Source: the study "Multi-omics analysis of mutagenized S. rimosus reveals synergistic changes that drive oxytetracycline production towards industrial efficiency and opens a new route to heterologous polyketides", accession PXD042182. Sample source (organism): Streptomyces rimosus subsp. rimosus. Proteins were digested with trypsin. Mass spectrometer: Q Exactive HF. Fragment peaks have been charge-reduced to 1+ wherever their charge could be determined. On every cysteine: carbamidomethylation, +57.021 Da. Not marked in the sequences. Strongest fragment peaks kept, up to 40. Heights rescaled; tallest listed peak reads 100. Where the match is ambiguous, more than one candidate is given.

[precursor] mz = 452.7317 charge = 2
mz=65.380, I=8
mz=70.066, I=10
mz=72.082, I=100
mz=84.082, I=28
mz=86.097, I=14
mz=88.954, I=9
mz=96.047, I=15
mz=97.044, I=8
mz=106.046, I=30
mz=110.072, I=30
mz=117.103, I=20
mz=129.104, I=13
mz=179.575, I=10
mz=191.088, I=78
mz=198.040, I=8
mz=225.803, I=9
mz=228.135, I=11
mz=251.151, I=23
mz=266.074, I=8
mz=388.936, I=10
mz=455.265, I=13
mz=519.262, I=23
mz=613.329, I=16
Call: VQSAPQM[Oxidation]K - 90%
Chemical formula: C37H65N11O13S; Calculated monoisotopic mass: 903.4484 Da; Precursor mass error: +0.5 ppm; Matched intensity: 41%; Bonds covered: 2 of 7
Peaks accounted for: 70.066 = P immonium | 72.082 = V immonium | 84.082 = K-NH3 immonium | 129.104 = y1-H2O | 228.135 = b2 | 519.262 = y4 | 613.329 = y6-CH4SO